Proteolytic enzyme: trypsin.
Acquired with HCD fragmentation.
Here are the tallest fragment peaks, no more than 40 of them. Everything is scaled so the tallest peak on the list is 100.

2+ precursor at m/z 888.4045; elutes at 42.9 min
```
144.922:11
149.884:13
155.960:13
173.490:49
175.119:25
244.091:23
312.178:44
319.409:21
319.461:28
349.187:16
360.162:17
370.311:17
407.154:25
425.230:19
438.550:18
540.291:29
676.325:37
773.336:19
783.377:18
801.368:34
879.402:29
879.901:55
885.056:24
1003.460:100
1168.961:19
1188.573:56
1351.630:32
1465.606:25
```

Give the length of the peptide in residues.
The peptide is 15 residues long.

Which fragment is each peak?
175.119 [y_1], 312.178 [y_2], 540.291 [y_4], 783.377 [y_6], 1003.460 [y_8], 1188.573 [y_10], 1351.630 [y_11], 676.325 [y_11^2], 801.368 [y_13^2], 773.336 [b_7], 244.091 [b_3-18], 407.154 [b_4-18], 879.402 [prec-18^2], 879.901 [prec-17^2], 349.187 [int(YGK)]

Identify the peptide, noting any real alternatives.
SSSYYGKGYQDVEHR (high)

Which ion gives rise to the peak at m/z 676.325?
Ion: y_11^2. m/z: 676.325. Corresponds to the last 11 residues (YGKGYQDVEHR), charge 2+.

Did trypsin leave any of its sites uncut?
The missed-cleavage count is 1, with no cut after K7.

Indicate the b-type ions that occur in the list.
b7.